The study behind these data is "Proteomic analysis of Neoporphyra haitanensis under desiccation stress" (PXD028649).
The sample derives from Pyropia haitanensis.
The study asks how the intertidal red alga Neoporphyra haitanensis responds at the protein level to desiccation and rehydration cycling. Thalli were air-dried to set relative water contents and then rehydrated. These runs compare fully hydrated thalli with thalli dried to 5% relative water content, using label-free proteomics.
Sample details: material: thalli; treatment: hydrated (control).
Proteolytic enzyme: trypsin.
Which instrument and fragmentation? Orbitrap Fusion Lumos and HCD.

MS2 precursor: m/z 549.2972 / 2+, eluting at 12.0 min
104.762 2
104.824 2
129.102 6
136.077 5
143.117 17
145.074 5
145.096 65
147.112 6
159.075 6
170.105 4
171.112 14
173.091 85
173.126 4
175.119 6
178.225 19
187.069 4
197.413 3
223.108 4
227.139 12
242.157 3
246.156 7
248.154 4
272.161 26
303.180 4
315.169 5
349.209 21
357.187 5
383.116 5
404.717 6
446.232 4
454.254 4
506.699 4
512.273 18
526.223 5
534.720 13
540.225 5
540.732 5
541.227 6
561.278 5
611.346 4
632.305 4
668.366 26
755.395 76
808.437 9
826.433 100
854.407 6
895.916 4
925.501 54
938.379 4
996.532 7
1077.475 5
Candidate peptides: {"TAVASGVYTTK": 0.99}
Calculated mass: 1096.5764 Da; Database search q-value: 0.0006; From protein: Uncharacterized protein (I4F81_000496, A0ACC3BIZ8); Residues: 123-133; Measured neutral mass: 1096.580 Da
Explained peaks: 129.102: y1-H2O+; 136.077: Imm-Y; 143.117: internal-AV-CO; 145.096: a2+; 147.112: y1+; 159.075: internal-AS; 171.112: internal-AV; 173.091: b2+; 272.161: b3+; 315.169: internal-VASG; 349.209: y3+; 404.717: y8-H2O++; 454.254: y9-H2O++; 512.273: y4+; 611.346: y5+; 668.366: y6+; 755.395: y7+; 826.433: y8+; 925.501: y9+; 996.532: y10+